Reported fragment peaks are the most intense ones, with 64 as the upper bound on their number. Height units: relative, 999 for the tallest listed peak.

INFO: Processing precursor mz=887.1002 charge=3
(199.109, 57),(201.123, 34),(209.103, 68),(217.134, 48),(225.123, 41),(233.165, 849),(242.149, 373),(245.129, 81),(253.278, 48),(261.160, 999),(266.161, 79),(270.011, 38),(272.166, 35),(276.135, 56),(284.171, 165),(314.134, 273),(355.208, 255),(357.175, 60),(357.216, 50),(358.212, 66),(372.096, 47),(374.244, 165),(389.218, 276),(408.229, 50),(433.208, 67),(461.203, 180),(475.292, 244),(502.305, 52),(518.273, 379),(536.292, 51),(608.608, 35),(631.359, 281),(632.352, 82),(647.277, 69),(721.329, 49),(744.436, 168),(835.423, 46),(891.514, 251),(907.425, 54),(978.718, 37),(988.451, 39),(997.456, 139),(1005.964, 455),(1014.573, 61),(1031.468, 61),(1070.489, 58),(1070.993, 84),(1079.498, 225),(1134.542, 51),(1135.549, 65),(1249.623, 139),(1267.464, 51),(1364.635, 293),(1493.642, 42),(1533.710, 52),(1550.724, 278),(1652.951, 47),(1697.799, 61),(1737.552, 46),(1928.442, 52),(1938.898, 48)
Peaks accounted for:
| m/z | ion |
|---|---|
| 284.17 | y2 +HK |
| 355.21 | y3 +A |
| 518.27 | y4 +Y |
| 631.36 | y5 +L |
| 744.44 | y6 +I |
| 891.51 | y7 +F |
| 1249.62 | y10 +DNE |
| 1364.64 | y11 +D |
| 1550.72 | y12 +W |
| 1697.80 | y13 +F |
| 1005.96 | y16^2 +PTD |
| 1079.50 | y17^2 +F |
| 261.16 | b2 +IF |
| 374.24 | b3 +L |
| 502.31 | b4 +Q |
| 266.16 | y2-H2O |
| 1533.71 | y12-NH3 |
| 997.46 | y16-NH3^2 |
| 1070.49 | y17-H2O^2 |
| 1070.99 | y17-NH3^2 |
| 632.35 | b5-NH3 |
| 233.17 | a2 |
| 199.11 | internal PT |
| 209.10 | internal AH |
| 217.13 | internal FP-CO |
| 242.15 | internal LQ |
| 245.13 | internal FP |
| 276.14 | internal QF |
| 314.13 | internal PTD |
| 389.22 | internal FLQ |
| 461.20 | internal FPTD |
Candidate: IFLQFPTDFWDDNEFILYAHK
Confidence: 99%
Chemical formula: C130H175N27O34 | Explained intensity: 80% | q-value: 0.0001 | From protein: Amine oxidase domain-containing protein (NEMVEDRAFT_v1g201904, A7RTH2) | Position in protein: 279-299 | Observed mass: 2658.279 Da

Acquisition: The sample is from Nematostella vectensis. Proteins were subjected to digestion with trypsin. MS instrument: Q Exactive | fragmentation: HCD.